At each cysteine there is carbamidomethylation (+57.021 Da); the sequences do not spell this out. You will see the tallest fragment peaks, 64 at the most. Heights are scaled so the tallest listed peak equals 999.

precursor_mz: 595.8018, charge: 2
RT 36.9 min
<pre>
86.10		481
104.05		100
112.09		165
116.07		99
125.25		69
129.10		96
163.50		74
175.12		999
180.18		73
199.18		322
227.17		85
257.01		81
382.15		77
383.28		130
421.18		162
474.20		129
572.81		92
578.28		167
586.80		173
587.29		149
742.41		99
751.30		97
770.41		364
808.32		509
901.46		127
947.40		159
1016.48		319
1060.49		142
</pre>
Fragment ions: {"175.12": "y1 +R", "421.18": "y3 +MD", "751.30": "y7", "808.32": "y8 +G", "227.17": "b2 +LL", "383.28": "b3 +R", "770.41": "b8", "901.46": "b9 +M", "1016.48": "b10 +D", "947.40": "y9-NH3", "474.20": "y9-NH3^2+", "1060.49": "y10-NH3", "199.18": "a2", "742.41": "a8", "586.80": "prec-H2O^2+", "587.29": "prec-NH3^2+", "86.10": "imm L/I", "104.05": "imm M", "112.09": "imm R-NH3"}
Shortlist:
1. LLRGGGSEMDR - firm
Mods: none
Chemical formula: C47H83N17O17S
Calculated mass: 1189.5874 Da
Error: +1.4 ppm
Explained intensity: 85%
Precursor neutral mass: 1189.589 Da
Order not shown by the fragments: G5-E8

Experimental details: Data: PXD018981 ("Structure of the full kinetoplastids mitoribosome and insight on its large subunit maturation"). Organisms in this study: Leishmania tarentolae and Trypanosoma cruzi cruzi. Protease: trypsin. Spectrometer: Q Exactive.